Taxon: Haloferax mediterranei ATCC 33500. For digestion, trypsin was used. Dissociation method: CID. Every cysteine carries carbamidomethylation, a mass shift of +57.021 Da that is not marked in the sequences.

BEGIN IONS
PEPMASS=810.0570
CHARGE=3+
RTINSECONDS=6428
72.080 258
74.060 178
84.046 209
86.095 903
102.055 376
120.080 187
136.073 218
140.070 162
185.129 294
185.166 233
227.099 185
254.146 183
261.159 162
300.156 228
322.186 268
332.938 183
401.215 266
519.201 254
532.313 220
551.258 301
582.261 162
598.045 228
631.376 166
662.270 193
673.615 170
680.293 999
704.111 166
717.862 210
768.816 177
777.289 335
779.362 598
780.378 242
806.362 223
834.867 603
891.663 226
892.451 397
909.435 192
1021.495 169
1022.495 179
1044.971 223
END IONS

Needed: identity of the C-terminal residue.
Arginine, written R.

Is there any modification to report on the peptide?
The answer is no.

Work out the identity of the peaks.
- immonium V, 72.08
- immonium E-H2O, 84.05
- immonium L/I, 86.10
- immonium E, 102.06
- immonium F, 120.08
- immonium Y, 136.07
- b_2, 185.13
- b_3-H2O, 254.15
- int LF, 261.16
- y_2, 322.19
- b_5, 532.31
- y_4, 551.26
- b_6, 631.38
- y_5, 680.29
- int PEYEEE, 777.29
- y_6, 779.36
- y_13++, 834.87
- y_7, 892.45
- y_8, 1021.50
- y_8 13C, 1022.50

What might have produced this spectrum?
{"ALSLFVEPEYEEEIVENDFR": "99%"}